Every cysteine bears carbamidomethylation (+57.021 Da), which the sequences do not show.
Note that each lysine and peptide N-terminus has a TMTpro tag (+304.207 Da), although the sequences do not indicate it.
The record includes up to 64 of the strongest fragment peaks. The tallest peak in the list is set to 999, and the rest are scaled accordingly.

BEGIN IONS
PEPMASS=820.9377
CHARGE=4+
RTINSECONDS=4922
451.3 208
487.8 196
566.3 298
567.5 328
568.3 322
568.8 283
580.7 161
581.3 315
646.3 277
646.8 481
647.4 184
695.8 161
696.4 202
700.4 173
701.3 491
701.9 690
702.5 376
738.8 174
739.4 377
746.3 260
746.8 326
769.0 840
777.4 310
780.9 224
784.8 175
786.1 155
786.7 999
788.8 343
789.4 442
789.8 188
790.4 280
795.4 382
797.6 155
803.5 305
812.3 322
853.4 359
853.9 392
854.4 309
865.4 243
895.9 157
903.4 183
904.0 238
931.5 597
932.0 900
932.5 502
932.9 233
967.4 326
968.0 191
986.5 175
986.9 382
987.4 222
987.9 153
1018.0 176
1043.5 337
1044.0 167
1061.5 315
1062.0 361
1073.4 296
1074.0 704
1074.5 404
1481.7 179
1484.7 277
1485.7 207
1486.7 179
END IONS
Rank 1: IGNLSQGWSTAGVDVTVRPDEDLDK (99%)
Molecular formula: C130[13C]14H232N34[15N]4O48
Precursor mass error: -0.5 ppm
Bonds covered: 13 of 24
From protein: Potassium efflux system kefA / Small-conductance mechanosensitive channel (KY5_2792, A0A291Q7P1)
Residues: 214-238
Taxon: Streptomyces formicae
Precursor neutral mass: 3279.722 Da
Stretches of unproven order: I1-S5, Q6-W8, D14-V15, P19-L23
Annotation: y1 at 451.3, y2 at 566.3, y8^2 at 646.3, y9^2 at 695.8, b12^2 at 738.8, y10^2 at 746.3, b13^2 or y19^3 at 788.8, b5 at 789.4, y12^2 at 853.9, b15^2 at 895.9, y13^2 at 903.4, y14^2 at 931.5, y15^2 at 967.4, b17-H2O^2 at 986.5, y16^2 at 1018.0, y17^2 at 1061.5, b18^2 at 1074.0

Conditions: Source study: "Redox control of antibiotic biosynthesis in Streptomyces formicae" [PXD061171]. Taxonomy: Streptomyces formicae. Experimental condition: material: whole-cell biomass; medium: SFM agar; time: 5 days growth. Digested with trypsin. Mass spectrometer: Orbitrap Eclipse. Fragmentation method: CID. MS2 resolution: low (0.5 m/z tolerance).